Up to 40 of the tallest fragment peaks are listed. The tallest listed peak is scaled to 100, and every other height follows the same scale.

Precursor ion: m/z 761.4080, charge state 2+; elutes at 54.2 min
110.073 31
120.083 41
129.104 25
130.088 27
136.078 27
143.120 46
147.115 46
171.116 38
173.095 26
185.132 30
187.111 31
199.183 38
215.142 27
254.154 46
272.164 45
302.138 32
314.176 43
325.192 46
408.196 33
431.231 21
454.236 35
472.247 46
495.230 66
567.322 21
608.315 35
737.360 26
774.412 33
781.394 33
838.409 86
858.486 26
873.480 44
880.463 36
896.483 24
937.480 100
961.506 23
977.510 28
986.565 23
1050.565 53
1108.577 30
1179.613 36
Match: GLTAEIVTEISNM(+15.99)K [0.99]
Mods: oxidation on M13
Share of listed intensity explained: 75%
Protein match: Fe-S cluster assembly protein SufB (sufB, A0A1D2KL64)
Measured neutral mass: 1520.801 Da
Explained peaks: y1-18 (129.104), y1-17 (130.088), a2 (143.120), y1 (147.115), b2 (171.116), int TA (173.095), int LT (215.142), b3-18 (254.154), b3 (272.164), int TAE (302.138), int AEI (314.176), b4-18 (325.192), y3 (408.196), y4-64 (431.231), b5-18 (454.236), b5 (472.247), y4 (495.230), b6-18 (567.322), y5 (608.315), y6 (737.360), y7-64 (774.412), y7 (838.409), y8-64 (873.480), b9-18 (896.483), y8 (937.480), y9-64 (986.565), y9 (1050.565), y10 (1179.613)

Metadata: The sample: material: bacterial cells; medium: meat simulation medium; time: exponential growth phase. Proteolysis: trypsin. Instrument: Q Exactive HF-X (fragmentation by HCD).